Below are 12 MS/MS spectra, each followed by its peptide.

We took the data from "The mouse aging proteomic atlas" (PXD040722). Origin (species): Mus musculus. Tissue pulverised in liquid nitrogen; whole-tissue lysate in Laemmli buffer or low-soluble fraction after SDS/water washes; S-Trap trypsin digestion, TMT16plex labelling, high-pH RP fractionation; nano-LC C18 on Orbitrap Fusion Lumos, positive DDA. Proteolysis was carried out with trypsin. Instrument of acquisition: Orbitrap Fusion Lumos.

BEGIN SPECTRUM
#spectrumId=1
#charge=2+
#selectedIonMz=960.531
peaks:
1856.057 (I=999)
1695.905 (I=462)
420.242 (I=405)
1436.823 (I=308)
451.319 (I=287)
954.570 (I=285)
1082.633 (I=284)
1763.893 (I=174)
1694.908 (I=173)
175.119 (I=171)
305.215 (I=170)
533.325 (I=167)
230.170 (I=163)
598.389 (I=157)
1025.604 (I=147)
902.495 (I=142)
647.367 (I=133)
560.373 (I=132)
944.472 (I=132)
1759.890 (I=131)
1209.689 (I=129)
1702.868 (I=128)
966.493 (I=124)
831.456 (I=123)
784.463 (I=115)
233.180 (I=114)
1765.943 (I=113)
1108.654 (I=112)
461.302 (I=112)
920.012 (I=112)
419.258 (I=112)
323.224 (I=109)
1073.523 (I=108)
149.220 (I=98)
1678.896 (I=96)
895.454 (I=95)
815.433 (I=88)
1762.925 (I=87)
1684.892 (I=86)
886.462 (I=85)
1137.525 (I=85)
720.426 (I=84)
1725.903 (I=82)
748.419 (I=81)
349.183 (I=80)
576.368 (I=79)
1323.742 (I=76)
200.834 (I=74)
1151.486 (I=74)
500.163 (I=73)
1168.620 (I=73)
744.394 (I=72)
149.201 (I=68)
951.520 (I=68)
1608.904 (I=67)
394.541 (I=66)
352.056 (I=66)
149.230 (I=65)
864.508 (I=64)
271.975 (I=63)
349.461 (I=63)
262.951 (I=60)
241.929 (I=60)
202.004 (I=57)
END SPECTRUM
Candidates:
- (tmtpro)-DLNTM(ox)APGLTIQAVR [0.99]
Mods: a TMTpro tag on the N-terminus and oxidation on M5 | Bond coverage: 7 of 14
Peak assignments: 420.242 = b1, 1436.823 = y14-CH4SO, 954.570 = y9, 175.119 = y1, 305.215 = intact tag, 533.325 = b2, 1025.604 = y10, 902.495 = b6-CH4SO, 647.367 = b3, 1209.689 = y12-CH4SO, 966.493 = b6, 831.456 = b5-CH4SO, 1108.654 = y11-CH4SO, 895.454 = b5, 720.426 = a4, 748.419 = b4, 1323.742 = y13-CH4SO, 951.520 = precursor-H2O^2

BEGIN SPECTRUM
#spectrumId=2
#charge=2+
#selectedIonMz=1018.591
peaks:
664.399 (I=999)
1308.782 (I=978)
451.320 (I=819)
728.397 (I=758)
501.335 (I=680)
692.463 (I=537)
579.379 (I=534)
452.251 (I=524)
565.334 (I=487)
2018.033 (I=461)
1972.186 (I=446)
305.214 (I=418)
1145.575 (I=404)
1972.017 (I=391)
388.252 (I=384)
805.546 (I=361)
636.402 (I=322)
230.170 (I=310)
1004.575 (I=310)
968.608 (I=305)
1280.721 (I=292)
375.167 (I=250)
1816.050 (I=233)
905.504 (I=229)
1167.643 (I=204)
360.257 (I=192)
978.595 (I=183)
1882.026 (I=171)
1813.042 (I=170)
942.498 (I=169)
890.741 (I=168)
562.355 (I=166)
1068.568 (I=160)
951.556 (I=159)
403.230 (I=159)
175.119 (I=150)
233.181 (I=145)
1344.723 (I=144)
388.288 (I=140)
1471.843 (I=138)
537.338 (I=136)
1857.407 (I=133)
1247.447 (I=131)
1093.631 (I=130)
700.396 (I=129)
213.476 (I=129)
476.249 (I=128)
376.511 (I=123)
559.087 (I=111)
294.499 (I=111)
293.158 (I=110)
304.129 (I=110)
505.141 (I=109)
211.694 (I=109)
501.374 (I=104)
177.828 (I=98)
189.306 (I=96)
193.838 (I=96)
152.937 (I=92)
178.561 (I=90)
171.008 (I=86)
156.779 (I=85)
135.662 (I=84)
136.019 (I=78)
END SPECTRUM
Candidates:
- (tmtpro)-M(ox)LYPGSVYLLQK(tmtpro) [0.99]
Mods: a TMTpro tag on the N-terminus, oxidation on M1 and a TMTpro tag on K12 | Bond coverage: 8 of 11
Peak assignments: 664.399 = b3-CH4SO, 1308.782 = y9, 451.320 = y1, 728.397 = b3, 501.335 = b2-CH4SO, 692.463 = y3, 579.379 = y2, 452.251 = b1, 565.334 = b2, 305.214 = intact tag, 805.546 = y4, 1004.575 = b7-CH4SO, 968.608 = y5, 1280.721 = b9-CH4SO, 905.504 = b6-CH4SO, 1167.643 = b8-CH4SO, 562.355 = y2-NH3, 1068.568 = b7, 1344.723 = b9, 1471.843 = y10, 537.338 = a2, 700.396 = a3

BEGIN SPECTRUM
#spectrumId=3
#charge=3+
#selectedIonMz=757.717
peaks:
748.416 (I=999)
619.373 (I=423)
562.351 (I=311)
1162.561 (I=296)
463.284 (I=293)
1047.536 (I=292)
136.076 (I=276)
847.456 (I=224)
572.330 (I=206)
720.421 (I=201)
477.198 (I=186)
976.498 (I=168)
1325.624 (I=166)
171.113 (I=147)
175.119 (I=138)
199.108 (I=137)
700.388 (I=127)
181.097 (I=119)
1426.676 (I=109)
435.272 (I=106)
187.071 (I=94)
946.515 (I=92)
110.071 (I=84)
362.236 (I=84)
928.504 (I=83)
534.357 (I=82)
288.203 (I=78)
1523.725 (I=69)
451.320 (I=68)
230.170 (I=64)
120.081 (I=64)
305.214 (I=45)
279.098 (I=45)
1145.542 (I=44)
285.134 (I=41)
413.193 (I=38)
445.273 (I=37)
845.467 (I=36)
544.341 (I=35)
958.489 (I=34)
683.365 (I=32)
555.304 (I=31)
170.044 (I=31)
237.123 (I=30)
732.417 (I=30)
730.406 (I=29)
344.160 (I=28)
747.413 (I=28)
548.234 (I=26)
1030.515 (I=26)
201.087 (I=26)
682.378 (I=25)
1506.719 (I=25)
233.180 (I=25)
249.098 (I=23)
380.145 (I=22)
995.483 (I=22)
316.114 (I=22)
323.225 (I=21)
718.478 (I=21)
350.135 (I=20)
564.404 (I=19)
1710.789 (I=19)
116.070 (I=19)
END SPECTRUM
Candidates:
- (tmtpro)-GTVGEPTYDAEFQHFLR [0.99]
Mods: a TMTpro tag on the N-terminus | Bond coverage: 16 of 16
Peak assignments: 748.416 = b5, 619.373 = b4, 562.351 = b3, 1162.561 = y9, 463.284 = b2, 1047.536 = y8, 136.076 = imm. Y, 847.456 = y6, 572.330 = y4, 720.421 = a5, 477.198 = int. PTYD, 976.498 = y7, 1325.624 = y10, 171.113 = int. PT-CO, 175.119 = y1, 199.108 = int. PT, 700.388 = y5, 181.097 = int. PT-H2O, 1426.676 = y11, 435.272 = y3, 187.071 = int. GE, 946.515 = b7, 110.071 = imm. H, 362.236 = b1, 928.504 = b7-H2O, 534.357 = a3, 288.203 = y2, 1523.725 = y12, 120.081 = imm. F, 305.214 = intact tag, 279.098 = int. YD, 1145.542 = y9-NH3, 285.134 = int. HF, 413.193 = int. FQH, 445.273 = b2-H2O, 845.467 = b6, 544.341 = b3-H2O, 958.489 = y7-H2O, 683.365 = y5-NH3, 555.304 = y4-NH3, 730.406 = b5-H2O, 548.234 = int. PTYDA, 1030.515 = y8-NH3, 201.087 = int. AE, 380.145 = int. TYD, 316.114 = int. DAE, 350.135 = int. YDA

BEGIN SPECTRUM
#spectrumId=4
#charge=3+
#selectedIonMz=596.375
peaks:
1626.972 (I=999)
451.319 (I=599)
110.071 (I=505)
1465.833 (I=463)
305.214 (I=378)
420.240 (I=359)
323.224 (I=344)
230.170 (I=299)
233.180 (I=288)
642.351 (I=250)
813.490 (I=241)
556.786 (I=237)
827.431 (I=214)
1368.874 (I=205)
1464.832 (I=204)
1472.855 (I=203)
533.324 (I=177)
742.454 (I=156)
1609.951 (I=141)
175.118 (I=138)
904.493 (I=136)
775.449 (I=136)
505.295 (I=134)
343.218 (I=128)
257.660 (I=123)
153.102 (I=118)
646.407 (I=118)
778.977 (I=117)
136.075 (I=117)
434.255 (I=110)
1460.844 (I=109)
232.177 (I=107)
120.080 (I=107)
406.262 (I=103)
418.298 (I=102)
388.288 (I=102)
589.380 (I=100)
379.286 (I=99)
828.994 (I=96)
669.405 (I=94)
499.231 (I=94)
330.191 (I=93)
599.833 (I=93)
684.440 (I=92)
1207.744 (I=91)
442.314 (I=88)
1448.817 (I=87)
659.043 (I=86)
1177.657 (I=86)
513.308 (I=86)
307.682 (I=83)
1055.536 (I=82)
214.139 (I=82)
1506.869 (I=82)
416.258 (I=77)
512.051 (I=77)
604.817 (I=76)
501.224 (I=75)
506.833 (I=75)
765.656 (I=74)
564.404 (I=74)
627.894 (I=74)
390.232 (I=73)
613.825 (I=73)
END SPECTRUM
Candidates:
- (tmtpro)-DLLEEK(tmtpro)K(tmtpro) [0.98]
Mods: a TMTpro tag on the N-terminus, a TMTpro tag on K6 and a TMTpro tag on K7 | Bond coverage: 6 of 6
Peak assignments: 451.319 = y1, 305.214 = intact tag, 420.240 = b1, 533.324 = b2, 904.493 = b5, 775.449 = b4, 646.407 = b3, 684.440 = y6^2, 442.314 = y2^2, 506.833 = y3^2, 627.894 = y5^2

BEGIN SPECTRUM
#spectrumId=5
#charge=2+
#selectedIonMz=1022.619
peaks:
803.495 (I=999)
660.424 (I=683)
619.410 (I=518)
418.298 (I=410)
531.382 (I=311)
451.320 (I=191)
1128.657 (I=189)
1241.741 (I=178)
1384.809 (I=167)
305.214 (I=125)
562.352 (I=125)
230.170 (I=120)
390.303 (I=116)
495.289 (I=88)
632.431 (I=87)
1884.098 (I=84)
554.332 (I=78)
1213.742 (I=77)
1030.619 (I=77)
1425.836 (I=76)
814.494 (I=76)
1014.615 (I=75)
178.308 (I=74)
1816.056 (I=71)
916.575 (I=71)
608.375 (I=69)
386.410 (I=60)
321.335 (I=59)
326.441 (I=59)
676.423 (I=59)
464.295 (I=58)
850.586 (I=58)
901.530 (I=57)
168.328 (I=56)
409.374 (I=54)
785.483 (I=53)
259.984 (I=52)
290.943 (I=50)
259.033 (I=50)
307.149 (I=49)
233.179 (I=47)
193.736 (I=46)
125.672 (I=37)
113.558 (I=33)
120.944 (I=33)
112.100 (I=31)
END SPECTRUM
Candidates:
- (tmtpro)-LLEPGSLGGIPSPAK(tmtpro) [0.99]
Mods: a TMTpro tag on the N-terminus and a TMTpro tag on K15 | Bond coverage: 10 of 14
Peak assignments: 803.495 = y5, 660.424 = b3, 619.410 = y3, 418.298 = b1, 531.382 = b2, 451.320 = y1, 1128.657 = b9, 1241.741 = b10, 1384.809 = y12, 305.214 = intact tag, 390.303 = a1, 632.431 = a3, 1213.742 = a10, 1030.619 = y8, 1425.836 = b12, 814.494 = b5, 1014.615 = b7, 916.575 = y6, 901.530 = b6, 785.483 = y5-H2O

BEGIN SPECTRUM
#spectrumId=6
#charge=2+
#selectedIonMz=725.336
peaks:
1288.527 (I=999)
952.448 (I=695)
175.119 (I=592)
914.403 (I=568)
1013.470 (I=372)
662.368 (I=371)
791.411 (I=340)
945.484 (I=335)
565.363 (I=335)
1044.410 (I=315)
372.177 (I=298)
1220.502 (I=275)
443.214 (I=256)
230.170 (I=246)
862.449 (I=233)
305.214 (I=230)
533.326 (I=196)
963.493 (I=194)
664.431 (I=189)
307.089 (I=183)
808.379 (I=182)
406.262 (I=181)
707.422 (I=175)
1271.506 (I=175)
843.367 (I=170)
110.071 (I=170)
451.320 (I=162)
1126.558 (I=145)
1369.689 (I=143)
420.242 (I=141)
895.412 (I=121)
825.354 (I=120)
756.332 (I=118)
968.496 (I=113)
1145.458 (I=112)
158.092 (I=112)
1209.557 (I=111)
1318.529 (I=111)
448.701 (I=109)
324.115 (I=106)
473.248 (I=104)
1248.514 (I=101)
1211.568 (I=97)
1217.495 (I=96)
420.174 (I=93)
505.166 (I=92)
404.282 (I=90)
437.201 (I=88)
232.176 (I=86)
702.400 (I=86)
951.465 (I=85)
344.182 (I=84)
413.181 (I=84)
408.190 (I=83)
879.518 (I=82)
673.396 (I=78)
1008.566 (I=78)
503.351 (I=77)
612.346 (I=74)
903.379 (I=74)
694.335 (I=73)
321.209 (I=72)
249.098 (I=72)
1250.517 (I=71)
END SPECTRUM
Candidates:
- [+304.2071]-TC[+45.9877]SGGSAVLC[+45.9877]R [0.90]
Peak assignments: 175.119 = y1, 914.403 = b7, 1013.470 = b8, 1044.410 = y10, 305.214 = intact tag, 307.089 = y2-NH3, 808.379 = y8, 406.262 = b1, 843.367 = b6, 1126.558 = b9, 895.412 = y9, 825.354 = b6-H2O, 756.332 = b5, 158.092 = y1-NH3, 324.115 = y2, 420.174 = y3-NH3, 437.201 = y3, 694.335 = y6

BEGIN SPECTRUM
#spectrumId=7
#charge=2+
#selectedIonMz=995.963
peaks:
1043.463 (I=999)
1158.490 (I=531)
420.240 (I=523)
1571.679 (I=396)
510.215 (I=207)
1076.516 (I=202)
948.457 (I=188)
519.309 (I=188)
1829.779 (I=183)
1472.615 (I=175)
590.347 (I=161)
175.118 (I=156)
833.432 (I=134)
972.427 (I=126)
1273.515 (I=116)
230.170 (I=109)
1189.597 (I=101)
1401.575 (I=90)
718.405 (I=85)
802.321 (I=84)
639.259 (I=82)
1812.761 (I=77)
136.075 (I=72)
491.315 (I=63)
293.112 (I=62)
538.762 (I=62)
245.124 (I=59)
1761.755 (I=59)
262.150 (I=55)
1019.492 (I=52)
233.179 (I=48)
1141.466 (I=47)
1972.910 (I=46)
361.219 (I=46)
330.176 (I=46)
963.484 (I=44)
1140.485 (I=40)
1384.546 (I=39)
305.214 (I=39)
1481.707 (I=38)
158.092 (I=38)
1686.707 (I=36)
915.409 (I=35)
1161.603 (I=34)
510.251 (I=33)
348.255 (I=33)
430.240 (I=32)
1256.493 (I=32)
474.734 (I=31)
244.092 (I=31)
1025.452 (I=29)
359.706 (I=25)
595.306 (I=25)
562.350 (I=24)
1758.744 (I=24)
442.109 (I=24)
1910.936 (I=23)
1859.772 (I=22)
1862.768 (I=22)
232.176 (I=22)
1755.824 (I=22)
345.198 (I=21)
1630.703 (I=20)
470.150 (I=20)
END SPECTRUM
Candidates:
- [+304.2071]-DVAQDDAGLYEC[+45.9877]VSR [0.90]
Peak assignments: 1043.463 = y9, 1158.490 = y10, 420.240 = b1, 1571.679 = y14, 510.215 = y4, 1076.516 = b8, 948.457 = b6, 519.309 = b2, 1472.615 = y13, 590.347 = b3, 175.118 = y1, 833.432 = b5, 972.427 = y8, 1273.515 = y11, 1189.597 = b9, 1401.575 = y12, 718.405 = b4, 802.321 = y6, 639.259 = y5, 136.075 = imm. Y, 491.315 = a2, 293.112 = int. YE, 245.124 = y2-NH3, 262.150 = y2, 1019.492 = b7, 1141.466 = y10-NH3, 361.219 = y3, 1140.485 = y10-H2O, 1384.546 = y12-NH3, 305.214 = intact tag, 1481.707 = b11, 158.092 = y1-NH3, 915.409 = y7, 1161.603 = a9, 1256.493 = y11-NH3, 244.092 = int. QD, 1025.452 = y9-H2O, 562.350 = a3, 442.109 = int. YEC[+45.9877], 1630.703 = b12

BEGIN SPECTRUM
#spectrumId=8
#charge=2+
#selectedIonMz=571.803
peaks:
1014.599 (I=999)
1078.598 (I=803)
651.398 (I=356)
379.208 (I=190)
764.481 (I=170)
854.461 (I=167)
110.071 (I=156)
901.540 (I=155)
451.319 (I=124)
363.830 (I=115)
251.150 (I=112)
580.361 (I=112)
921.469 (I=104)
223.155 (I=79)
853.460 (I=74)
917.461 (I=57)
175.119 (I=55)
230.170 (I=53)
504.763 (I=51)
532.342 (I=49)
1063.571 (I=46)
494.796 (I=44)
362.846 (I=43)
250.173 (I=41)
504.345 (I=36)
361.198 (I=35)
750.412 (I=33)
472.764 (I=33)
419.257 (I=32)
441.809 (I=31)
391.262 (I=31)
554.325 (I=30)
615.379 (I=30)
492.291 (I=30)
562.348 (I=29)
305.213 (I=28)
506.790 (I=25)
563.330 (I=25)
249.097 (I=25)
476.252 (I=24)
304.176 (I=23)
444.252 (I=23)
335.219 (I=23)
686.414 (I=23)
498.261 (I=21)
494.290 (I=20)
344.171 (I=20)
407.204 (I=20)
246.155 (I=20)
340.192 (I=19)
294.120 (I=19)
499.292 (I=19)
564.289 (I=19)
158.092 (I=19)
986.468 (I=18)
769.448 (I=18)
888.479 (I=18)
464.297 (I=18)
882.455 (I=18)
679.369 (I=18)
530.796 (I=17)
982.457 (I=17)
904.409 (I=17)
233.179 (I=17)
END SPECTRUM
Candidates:
- (tmtpro)-NLM(ox)AM(ox)AR [0.90]
Mods: a TMTpro tag on the N-terminus, oxidation on M3 and oxidation on M5 | Bond coverage: 6 of 6
Peak assignments: 175.119 = y1, 532.342 = b2, 504.345 = a2, 750.412 = b4, 419.257 = b1, 391.262 = a1, 615.379 = b3-CH4SO, 305.213 = intact tag, 686.414 = b4-CH4SO, 246.155 = y2, 158.092 = y1-NH3, 679.369 = b3

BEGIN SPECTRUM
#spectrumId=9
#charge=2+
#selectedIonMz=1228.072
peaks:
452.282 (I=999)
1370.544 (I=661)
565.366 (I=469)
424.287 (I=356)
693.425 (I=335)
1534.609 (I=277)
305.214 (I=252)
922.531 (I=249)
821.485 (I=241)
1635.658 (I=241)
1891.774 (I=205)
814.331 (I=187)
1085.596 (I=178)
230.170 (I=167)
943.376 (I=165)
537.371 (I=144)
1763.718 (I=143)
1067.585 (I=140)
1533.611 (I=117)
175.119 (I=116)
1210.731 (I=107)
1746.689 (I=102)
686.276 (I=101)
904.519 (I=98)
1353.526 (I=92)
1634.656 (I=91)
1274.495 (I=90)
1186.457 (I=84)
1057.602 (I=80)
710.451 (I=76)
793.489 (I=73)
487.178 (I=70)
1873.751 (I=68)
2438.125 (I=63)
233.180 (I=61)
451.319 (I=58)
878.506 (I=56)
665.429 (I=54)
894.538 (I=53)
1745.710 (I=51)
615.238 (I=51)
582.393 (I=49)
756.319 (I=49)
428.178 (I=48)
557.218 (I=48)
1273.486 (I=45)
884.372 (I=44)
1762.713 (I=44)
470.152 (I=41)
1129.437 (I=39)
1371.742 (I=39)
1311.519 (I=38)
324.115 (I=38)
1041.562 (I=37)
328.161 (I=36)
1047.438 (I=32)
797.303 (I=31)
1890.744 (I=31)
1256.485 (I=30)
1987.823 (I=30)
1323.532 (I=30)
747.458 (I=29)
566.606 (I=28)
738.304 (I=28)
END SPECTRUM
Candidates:
- [+304.2071]-FIQQTYPSGGEEQAQYC[+45.9877]R [0.90]
Peak assignments: 452.282 = b1, 1370.544 = y12, 565.366 = b2, 424.287 = a1, 693.425 = b3, 305.214 = intact tag, 922.531 = b5, 821.485 = b4, 814.331 = y6, 1085.596 = b6, 943.376 = y7, 537.371 = a2, 1067.585 = b6-H2O, 1533.611 = y13, 175.119 = y1, 686.276 = y5, 904.519 = b5-H2O, 1353.526 = y12-NH3, 1634.656 = y14, 1186.457 = y10, 1057.602 = a6, 793.489 = a4, 487.178 = y3, 1873.751 = y16-NH3, 665.429 = a3, 894.538 = a5, 615.238 = y4, 428.178 = int. PSGGE, 557.218 = int. PSGGEE, 1273.486 = y11, 1762.713 = y15, 470.152 = y3-NH3, 1129.437 = y9, 324.115 = y2, 328.161 = int. QAQ, 797.303 = y6-NH3

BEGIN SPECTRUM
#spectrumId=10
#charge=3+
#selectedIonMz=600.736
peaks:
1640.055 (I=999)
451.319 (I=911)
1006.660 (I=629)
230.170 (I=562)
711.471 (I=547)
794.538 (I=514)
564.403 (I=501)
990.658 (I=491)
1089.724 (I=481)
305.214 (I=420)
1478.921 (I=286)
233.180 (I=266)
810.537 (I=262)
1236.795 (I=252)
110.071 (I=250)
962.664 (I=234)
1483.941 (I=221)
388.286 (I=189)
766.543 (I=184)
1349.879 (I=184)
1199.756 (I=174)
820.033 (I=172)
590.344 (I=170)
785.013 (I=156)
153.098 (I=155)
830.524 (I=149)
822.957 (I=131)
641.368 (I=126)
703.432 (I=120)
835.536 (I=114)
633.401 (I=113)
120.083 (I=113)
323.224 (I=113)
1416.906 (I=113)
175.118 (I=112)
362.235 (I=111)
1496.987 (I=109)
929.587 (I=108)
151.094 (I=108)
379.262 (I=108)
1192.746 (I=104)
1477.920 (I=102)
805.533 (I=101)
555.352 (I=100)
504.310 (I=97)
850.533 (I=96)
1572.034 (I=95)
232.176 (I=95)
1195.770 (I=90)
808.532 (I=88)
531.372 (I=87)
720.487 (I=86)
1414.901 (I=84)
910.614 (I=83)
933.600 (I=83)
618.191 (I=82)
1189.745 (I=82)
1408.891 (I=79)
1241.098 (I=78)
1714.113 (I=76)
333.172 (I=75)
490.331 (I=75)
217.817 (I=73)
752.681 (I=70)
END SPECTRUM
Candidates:
- (tmtpro)-GK(tmtpro)PVVFLK(tmtpro) [0.99]
Mods: a TMTpro tag on the N-terminus, a TMTpro tag on K2 and a TMTpro tag on K8 | Bond coverage: 6 of 7
Peak assignments: 451.319 = y1, 1006.660 = y6, 711.471 = y3, 794.538 = b2, 564.403 = y2, 990.658 = b4, 1089.724 = b5, 305.214 = intact tag, 810.537 = y4, 1236.795 = b6, 962.664 = a4, 766.543 = a2, 1349.879 = b7, 362.235 = b1

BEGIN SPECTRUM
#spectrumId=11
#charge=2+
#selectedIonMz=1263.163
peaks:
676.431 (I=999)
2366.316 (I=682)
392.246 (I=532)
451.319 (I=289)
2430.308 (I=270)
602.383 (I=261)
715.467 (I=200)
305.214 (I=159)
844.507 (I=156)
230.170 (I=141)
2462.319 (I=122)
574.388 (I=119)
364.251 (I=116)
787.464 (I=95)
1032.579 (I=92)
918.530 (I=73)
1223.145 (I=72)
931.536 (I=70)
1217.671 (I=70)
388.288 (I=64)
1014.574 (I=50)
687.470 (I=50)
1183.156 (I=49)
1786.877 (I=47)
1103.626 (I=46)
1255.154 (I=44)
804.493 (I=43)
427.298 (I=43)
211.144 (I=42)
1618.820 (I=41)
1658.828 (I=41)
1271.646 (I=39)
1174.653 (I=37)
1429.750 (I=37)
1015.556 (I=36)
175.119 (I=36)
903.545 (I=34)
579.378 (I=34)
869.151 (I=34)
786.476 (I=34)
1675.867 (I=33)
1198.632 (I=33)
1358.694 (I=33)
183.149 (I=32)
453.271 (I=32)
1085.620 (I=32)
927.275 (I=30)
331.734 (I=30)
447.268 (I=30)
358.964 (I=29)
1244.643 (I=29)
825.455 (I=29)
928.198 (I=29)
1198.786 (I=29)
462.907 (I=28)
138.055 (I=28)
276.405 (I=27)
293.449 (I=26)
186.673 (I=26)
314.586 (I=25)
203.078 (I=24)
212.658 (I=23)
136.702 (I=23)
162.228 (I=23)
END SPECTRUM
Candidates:
- (tmtpro)-SPLIESTANM(ox)ENNQPQK(tmtpro) [0.99]
Mods: a TMTpro tag on the N-terminus, oxidation on M10 and a TMTpro tag on K17 | Bond coverage: 13 of 16
Peak assignments: 676.431 = y3, 392.246 = b1, 451.319 = y1, 602.383 = b3, 715.467 = b4, 305.214 = intact tag, 844.507 = b5, 574.388 = a3, 364.251 = a1, 787.464 = y4-NH3, 1032.579 = b7, 918.530 = y5, 931.536 = b6, 1217.671 = b9, 1014.574 = b7-H2O, 687.470 = a4, 1103.626 = b8, 804.493 = y4, 211.144 = int. PL, 1429.750 = b11-CH4SO, 1015.556 = y6-NH3, 903.545 = a6, 579.378 = y2, 786.476 = y4-H2O, 1358.694 = y9-CH4SO, 183.149 = int. PL-CO, 453.271 = int. PLIE, 1085.620 = b8-H2O

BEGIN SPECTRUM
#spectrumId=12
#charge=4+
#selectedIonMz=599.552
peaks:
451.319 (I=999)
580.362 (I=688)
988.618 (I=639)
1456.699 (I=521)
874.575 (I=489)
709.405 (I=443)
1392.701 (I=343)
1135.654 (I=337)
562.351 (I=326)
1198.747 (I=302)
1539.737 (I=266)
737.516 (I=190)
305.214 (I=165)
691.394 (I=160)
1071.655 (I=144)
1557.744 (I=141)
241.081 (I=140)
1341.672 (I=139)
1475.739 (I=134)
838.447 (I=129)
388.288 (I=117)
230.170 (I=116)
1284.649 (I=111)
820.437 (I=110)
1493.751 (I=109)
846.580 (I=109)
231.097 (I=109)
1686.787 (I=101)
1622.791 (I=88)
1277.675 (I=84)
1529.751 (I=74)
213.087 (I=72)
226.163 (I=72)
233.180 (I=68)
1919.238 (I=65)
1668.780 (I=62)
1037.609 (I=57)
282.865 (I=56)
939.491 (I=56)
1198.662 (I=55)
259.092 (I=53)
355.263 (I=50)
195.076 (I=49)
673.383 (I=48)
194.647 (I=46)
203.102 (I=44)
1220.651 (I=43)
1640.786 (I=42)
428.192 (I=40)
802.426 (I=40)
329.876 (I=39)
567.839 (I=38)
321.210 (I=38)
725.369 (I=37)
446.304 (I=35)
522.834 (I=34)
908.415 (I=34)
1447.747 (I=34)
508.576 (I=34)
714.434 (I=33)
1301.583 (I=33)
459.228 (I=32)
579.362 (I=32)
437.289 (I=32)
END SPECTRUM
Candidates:
- [+304.2071]-K[+304.2071]HNM[+15.9949]C[+45.9877]GDTEEEK[+304.2071] [0.90]
Peak assignments: 451.319 = y1, 580.362 = y2, 988.618 = b3, 1456.699 = b7, 874.575 = b2, 709.405 = y3, 1392.701 = b7-CH4SO, 1135.654 = b4, 562.351 = y2-H2O, 1539.737 = b8-H2O, 737.516 = b1, 305.214 = intact tag, 691.394 = y3-H2O, 1071.655 = b4-CH4SO, 1557.744 = b8, 241.081 = int. EE-H2O, 1341.672 = b6, 838.447 = y4, 1284.649 = b5, 820.437 = y4-H2O, 1493.751 = b8-CH4SO, 846.580 = a2, 231.097 = int. TE, 1686.787 = b9, 1622.791 = b9-CH4SO, 1277.675 = b6-CH4SO, 1529.751 = a8, 213.087 = int. TE-H2O, 226.163 = y1^2, 1668.780 = b9-H2O, 939.491 = y5, 259.092 = int. EE, 203.102 = int. TE-CO, 1220.651 = b5-CH4SO, 908.415 = b10^2